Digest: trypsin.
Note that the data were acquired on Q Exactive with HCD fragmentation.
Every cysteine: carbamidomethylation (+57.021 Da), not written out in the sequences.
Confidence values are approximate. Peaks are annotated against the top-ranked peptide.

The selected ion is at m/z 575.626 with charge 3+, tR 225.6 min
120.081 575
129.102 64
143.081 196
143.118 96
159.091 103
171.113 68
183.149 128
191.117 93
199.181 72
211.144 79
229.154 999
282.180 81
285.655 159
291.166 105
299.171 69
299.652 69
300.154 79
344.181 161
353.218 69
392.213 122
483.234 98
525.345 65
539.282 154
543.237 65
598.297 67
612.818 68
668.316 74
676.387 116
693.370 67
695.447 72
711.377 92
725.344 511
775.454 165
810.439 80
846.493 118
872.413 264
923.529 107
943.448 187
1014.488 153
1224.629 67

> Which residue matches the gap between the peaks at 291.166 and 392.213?
A residue mass of 101.048, that of threonine (T), matches the observed gap of 101.047.

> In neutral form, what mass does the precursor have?
Using (m/z − 1.00728) × 3, the mass is 1723.856 Da.

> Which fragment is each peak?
[(120.081, "immonium F"), (725.344, "y7"), (872.413, "y8"), (143.081, "b2"), (943.448, "y9"), (539.282, "y5"), (1014.488, "y10"), (183.149, "internal PL-CO"), (392.213, "y4"), (291.166, "y3"), (159.091, "immonium W"), (483.234, "b5-H2O"), (711.377, "b7"), (282.180, "internal PLA"), (211.144, "internal PL"), (353.218, "internal PLAA"), (612.818, "y12 2+"), (693.370, "b7-H2O"), (598.297, "b6"), (1224.629, "y12"), (129.102, "y1-H2O")]

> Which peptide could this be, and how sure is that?
AAATWPLAAFGEFTSGK
Reliability: confident, 99%

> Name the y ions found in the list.
y3, y4, y5, y7, y8, y9, y10 and y12.

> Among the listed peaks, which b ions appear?
b2, b6 and b7.

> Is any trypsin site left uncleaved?
No.